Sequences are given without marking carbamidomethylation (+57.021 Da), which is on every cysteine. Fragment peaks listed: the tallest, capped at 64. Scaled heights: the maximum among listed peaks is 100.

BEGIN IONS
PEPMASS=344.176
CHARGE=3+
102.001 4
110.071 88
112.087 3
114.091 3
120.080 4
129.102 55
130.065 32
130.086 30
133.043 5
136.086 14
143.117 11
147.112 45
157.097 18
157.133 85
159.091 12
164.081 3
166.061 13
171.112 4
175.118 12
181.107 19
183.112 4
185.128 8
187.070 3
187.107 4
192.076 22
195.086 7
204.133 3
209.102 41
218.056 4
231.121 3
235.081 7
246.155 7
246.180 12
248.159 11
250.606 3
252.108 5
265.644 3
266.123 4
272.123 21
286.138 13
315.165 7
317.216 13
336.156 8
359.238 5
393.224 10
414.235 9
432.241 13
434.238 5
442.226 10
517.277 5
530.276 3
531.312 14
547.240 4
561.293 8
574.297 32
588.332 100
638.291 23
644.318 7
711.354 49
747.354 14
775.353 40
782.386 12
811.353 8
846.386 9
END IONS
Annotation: 147.11 -> y(1)+ +K, 248.16 -> y(2)+ +T, 434.24 -> y(3)+ +W, 638.29 -> y(5)+ +GM[+15.9949], 775.35 -> y(6)+ +H, 846.39 -> y(7)+ +A, 185.13 -> b(2)+ +AI, 393.22 -> b(4)+ +AH, 129.10 -> y(1)-H2O+, 130.09 -> y(1)-NH3+, 517.28 -> y(4)-CH4SO+, 574.30 -> y(5)-CH4SO+, 711.35 -> y(6)-CH4SO+, 782.39 -> y(7)-CH4SO+, 432.24 -> b(5)-H2O+, 157.13 -> a(2)+, 266.12 -> AHG internal, 110.07 -> immonium H, 159.09 -> immonium W
Best candidate: AIAHGM[+15.9949]WTK [0.98]
PTMs: oxidation on M6
Monoisotopic mass: 1029.5066 Da
Backbone bonds with an ion: 6 of 8
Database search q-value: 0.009
Measured neutral mass: 1029.506 Da
Residues whose order the peaks leave open: A1-I2, G5-M6

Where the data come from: The peptides come from proteins digested with trypsin. MS instrument: Q Exactive. Multiply charged fragments may be listed at their singly charged m/z, since the data were charge-deconvoluted.